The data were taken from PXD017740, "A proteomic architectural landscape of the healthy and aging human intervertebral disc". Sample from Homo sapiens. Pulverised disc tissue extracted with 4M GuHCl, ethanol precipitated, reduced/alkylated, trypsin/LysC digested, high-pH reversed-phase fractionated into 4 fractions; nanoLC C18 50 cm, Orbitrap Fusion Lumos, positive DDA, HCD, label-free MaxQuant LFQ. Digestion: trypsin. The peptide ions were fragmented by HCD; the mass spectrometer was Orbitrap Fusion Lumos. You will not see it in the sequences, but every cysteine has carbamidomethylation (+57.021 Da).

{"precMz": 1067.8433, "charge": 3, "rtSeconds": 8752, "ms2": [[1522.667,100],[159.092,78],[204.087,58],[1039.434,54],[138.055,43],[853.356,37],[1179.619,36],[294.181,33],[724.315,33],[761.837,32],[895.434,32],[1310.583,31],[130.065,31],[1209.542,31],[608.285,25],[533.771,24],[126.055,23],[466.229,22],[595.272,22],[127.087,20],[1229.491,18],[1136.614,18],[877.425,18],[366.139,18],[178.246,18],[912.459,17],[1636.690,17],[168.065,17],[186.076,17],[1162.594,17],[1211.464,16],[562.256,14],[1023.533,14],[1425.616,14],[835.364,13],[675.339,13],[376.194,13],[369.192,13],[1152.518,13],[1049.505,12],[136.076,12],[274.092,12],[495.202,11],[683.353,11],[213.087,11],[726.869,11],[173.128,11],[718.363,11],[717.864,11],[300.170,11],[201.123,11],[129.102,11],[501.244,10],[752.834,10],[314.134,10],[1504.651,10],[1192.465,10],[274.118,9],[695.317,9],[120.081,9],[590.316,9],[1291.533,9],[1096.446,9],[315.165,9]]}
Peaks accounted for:
y2+ +FK: 294.181
y4+ +GD: 466.229
y5+ +E: 595.272
y6+ +E: 724.315
y7+ +E: 853.356
y8+ +W: 1039.434
y9+ +L: 1152.518
y10+ +G: 1209.542
y11+ +T: 1310.583
y12+ +D: 1425.616
y13+ +P: 1522.667
y13++: 761.837
b4+: 495.202
b5+ +I: 608.285
b6+ +S: 695.317
b8+ +TV: 895.434
b9++ +K(+43.01): 533.771
b10+ +L: 1179.619
b10++: 590.316
b11++ +W: 683.353
b12++ +S: 726.869
y1-H2O+: 129.102
y13-H2O+: 1504.651
y13-H2O++: 752.834
b8-H2O+: 877.425
b9-NH3+: 1049.505
b10-NH3+: 1162.594
b12-H2O++: 717.864
int. IS-CO: 173.128
int. IS: 201.123
int. PD: 213.087
int. WS: 274.118
int. LW: 300.170
int. PDT: 314.134
int. SLN: 315.165
int. WSLN: 501.244
imm F: 120.081
imm W: 159.092
b12-H2O++ isotope: 718.363
Candidates:
- MPEHISTVK(+43.01)LWSLNPDTGLWEEEGDFK [90%]
Modified residues: carbamylation on K9 | Formula: C144H213N35O46S | Monoisotopic mass: 3200.5125 Da | Matched intensity: 65% | Backbone bonds with an ion: 19 of 26 | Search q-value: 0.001 | From protein: Cartilage intermediate layer protein 1 (CILP, O75339) | Taxon: Homo sapiens | Order taken from the database: M1-H4, T7-V8, L13-N14, G24-D25, F26-K27